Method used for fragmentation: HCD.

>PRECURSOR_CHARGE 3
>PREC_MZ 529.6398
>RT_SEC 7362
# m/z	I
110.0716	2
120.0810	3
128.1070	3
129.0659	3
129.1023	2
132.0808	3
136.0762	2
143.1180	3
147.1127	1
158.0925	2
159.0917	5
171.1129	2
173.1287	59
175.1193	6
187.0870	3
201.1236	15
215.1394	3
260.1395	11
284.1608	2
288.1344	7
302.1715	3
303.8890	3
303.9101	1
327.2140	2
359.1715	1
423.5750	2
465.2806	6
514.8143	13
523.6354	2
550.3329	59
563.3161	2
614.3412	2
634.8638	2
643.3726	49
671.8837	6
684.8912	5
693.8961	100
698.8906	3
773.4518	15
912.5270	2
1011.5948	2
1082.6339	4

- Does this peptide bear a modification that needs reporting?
  Modifications to report: none.

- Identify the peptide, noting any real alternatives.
  SITWAVRPLTLSSR (near certain, 99%)

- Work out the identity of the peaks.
  * 175.1193 = y(1)
* 563.3161 = y(5)
* 773.4518 = y(7)
* 465.2806 = y(8)++
* 514.8143 = y(9)++
* 550.3329 = y(10)++
* 643.3726 = y(11)++
* 693.8961 = y(12)++
* 201.1236 = b(2)
* 302.1715 = b(3)
* 158.0925 = y(1)-NH3
* 912.5270 = y(8)-NH3
* 1011.5948 = y(9)-NH3
* 1082.6339 = y(10)-NH3
* 634.8638 = y(11)-NH3++
* 684.8912 = y(12)-H2O++
* 284.1608 = b(3)-H2O
* 173.1287 = a(2)
* 523.6354 = prec-H2O+++
* 143.1180 = int AV-CO
* 171.1129 = int AV
* 215.1394 = int IT
* 260.1395 = int TW-CO
* 288.1344 = int TW
* 327.2140 = int AVR
* 359.1715 = int TWA
* 159.0917 = W immonium

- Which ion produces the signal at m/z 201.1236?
  Peak m/z 201.1236 -> b(2): the first 2 residues (SI), charge 1+.